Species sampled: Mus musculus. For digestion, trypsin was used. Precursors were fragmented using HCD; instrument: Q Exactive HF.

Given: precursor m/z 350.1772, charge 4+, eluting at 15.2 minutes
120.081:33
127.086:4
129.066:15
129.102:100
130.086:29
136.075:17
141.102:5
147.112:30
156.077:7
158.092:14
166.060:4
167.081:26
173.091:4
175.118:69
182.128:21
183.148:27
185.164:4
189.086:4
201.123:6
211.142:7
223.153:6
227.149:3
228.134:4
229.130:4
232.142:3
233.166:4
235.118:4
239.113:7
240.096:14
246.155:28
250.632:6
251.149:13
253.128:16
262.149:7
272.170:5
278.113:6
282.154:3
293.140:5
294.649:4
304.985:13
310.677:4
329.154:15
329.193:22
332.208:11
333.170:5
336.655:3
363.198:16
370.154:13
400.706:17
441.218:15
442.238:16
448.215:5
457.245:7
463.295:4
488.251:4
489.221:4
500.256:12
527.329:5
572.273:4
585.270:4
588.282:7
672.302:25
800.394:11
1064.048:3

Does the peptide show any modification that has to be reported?
No, nothing to report.

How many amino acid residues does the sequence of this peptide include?
The peptide has 12 residues.

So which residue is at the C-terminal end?
The residue is arginine (R).

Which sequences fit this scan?
QQMPLKGDHTSR [0.99]

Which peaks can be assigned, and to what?
175.118 [y1]; 672.302 [y6]; 400.706 [y7^2+]; 363.198 [y3]; 240.096 [b2-NH3]; 158.092 [y1-NH3]; 370.154 [b3-H2O]; 500.256 [y4]; 800.394 [y7]; 239.113 [b2-H2O]; 262.149 [y2]; 457.245 [y8^2+]; 250.632 [y4^2+]; 229.130 [a2]; 336.655 [y6^2+]

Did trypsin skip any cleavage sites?
1 missed: after K6.

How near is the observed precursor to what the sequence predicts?
The calculated value is m/z 350.1793, and the resulting error is -6.0 ppm.

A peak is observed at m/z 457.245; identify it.
m/z 457.245: y8^2+, the last 8 residues (LKGDHTSR), charge 2+.